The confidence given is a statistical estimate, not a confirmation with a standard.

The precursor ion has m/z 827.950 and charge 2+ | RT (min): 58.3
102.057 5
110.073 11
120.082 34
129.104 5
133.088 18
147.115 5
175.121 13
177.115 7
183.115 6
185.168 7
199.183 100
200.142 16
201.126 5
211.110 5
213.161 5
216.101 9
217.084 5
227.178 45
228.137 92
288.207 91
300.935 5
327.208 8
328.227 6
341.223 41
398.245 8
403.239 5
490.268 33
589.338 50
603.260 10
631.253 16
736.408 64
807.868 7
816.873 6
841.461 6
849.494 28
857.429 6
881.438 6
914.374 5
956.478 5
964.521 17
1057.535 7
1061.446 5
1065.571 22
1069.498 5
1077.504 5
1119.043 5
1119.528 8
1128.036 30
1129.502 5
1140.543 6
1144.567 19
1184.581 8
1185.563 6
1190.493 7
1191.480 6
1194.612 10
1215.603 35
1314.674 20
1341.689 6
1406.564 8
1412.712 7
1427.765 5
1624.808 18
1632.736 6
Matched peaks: 147.12: y1 | 841.46: y7 | 956.48: y8 | 1057.54: y9 | 1144.57: y10 | 1215.60: y11 | 1314.67: y12 | 1427.77: y13 | 228.14: b2 | 341.22: b3 | 129.10: y1-H2O | 201.13: y2-NH3 | 211.11: b2-NH3 | 200.14: a2 | 327.21: internal-NIV | 398.25: internal-NIVA | 102.06: E immonium | 120.08: F immonium
Candidate: INIVASTDFYAELAK [99%]
Matched intensity: 30% | Backbone bonds with an ion: 8 of 14 | Protein: Zinc ABC transporter substrate-binding protein (KII88_05025, A0AB35FZF7) | Position in protein: 33-47 | Order not fixed by the main ion series: I1-N2, F9-A14

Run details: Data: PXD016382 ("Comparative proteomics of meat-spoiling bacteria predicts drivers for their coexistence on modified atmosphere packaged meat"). Experimental condition: material: bacterial cells; medium: meat simulation medium; time: exponential growth phase. The protease used was trypsin. MS instrument: Q Exactive HF-X | fragmentation: HCD.